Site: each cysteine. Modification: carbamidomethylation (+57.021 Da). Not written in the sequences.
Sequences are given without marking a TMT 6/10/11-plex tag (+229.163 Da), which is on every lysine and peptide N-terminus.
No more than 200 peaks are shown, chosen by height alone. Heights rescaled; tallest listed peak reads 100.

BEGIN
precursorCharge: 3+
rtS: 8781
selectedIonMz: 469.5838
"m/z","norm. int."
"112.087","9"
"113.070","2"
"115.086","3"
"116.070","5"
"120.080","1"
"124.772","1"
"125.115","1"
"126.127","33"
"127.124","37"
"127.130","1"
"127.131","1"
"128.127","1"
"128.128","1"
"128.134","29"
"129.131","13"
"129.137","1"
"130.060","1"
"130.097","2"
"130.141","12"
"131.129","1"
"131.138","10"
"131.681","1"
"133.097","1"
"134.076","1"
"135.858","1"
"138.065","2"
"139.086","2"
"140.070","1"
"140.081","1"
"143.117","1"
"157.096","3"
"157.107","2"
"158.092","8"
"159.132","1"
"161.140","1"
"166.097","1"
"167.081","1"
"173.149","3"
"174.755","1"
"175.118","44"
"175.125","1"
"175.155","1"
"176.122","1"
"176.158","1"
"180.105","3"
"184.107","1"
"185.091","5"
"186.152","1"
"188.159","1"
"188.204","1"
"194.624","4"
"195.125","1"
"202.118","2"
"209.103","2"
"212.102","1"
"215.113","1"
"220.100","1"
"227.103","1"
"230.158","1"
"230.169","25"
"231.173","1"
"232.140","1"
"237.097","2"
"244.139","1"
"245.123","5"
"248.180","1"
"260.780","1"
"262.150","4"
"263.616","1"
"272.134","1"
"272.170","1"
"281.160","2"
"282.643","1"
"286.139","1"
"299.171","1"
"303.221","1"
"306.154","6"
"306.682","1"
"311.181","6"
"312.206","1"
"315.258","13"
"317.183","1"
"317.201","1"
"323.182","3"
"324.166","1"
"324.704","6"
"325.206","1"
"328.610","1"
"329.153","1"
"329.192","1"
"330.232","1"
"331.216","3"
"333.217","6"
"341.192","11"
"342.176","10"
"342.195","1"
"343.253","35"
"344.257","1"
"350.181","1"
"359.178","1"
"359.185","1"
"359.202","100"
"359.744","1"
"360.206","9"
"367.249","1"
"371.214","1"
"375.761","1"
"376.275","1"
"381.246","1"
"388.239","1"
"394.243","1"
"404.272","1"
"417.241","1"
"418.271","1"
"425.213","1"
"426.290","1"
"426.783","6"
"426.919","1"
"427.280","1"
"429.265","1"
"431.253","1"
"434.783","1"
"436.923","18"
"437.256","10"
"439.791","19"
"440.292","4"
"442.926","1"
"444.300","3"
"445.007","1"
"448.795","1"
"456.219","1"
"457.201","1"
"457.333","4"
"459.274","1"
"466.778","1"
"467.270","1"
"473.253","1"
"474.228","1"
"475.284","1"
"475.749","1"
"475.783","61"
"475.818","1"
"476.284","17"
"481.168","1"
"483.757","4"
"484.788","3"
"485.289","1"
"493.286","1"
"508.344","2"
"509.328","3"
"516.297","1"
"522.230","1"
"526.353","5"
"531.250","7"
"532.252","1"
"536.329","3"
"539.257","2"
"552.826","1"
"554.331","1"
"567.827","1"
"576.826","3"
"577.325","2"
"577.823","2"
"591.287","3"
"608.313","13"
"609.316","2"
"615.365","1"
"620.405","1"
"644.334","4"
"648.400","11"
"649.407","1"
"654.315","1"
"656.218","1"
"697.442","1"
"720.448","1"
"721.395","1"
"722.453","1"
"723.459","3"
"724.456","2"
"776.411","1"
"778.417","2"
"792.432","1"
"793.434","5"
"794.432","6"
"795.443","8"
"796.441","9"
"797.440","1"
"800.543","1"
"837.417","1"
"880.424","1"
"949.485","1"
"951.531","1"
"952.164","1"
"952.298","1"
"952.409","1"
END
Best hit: LPS[+79.9663]RLGDPSR - 99%
PTMs: phosphorylation on S3
Chemical formula: C54[13C]4H101N17[15N]O20P
Calculated monoisotopic mass: 1405.7282 Da
Protein: Uncharacterized protein (CHLRE_06g308000v5, A0A2K3DRH4)
Residues: 1589-1598
Neutral mass: 1405.730 Da
Fragment annotation: 175.12 is y(1); 262.15 is y(2); 359.20 is y(3); 180.11 is y(3)^2+; 474.23 is y(4); 531.25 is y(5); 644.33 is y(6); 343.25 is b(1); 157.11 is y(1)-H2O; 158.09 is y(1)-NH3; 244.14 is y(2)-H2O; 245.12 is y(2)-NH3; 341.19 is y(3)-H2O; 342.18 is y(3)-NH3; 456.22 is y(4)-H2O; 457.20 is y(4)-NH3; 483.76 is y(9)-H3PO4^2+; 509.33 is b(3)-H3PO4; 333.22 is b(4)-H3PO4^2+; 418.27 is b(6)-H3PO4^2+; 475.78 is b(7)-H3PO4^2+; 567.83 is b(9)-H3PO4^2+; 315.26 is a(1); 436.92 is parent-H3PO4^3+; 157.10 is internal-PS-CO; 167.08 is internal-PS-H2O; 185.09 is internal-PS; 286.14 is internal-LGD; 112.09 is R-NH3 immonium; 230.17 is tag ion; 126.13 is reporter; 127.12 is reporter; 127.13 is reporter; 127.13 is reporter; 128.13 is reporter; 128.13 is reporter; 128.13 is reporter; 129.13 is reporter; 129.14 is reporter; 130.14 is reporter; 131.14 is reporter; 176.12 is y(1) iso1; 231.17 is tag ion iso1; 342.20 is y(3)-H2O iso1; 344.26 is b(1) iso1; 360.21 is y(3) iso1; 437.26 is parent-H3PO4^3+ iso1; 476.28 is b(7)-H3PO4^2+ iso1; 532.25 is y(5) iso1

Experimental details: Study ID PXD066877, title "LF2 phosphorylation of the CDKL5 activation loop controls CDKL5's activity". The sample derives from Chlamydomonas reinhardtii. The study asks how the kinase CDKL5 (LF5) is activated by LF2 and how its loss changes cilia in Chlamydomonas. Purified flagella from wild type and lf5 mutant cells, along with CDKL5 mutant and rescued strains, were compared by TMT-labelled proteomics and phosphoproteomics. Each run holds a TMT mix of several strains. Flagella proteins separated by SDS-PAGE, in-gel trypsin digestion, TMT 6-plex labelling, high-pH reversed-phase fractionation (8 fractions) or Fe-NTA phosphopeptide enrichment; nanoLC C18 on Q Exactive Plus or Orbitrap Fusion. Conditions of this sample: method: TMT 6-plex, Q Exactive Plus. For digestion, trypsin was used. MS2 fragmentation method: HCD.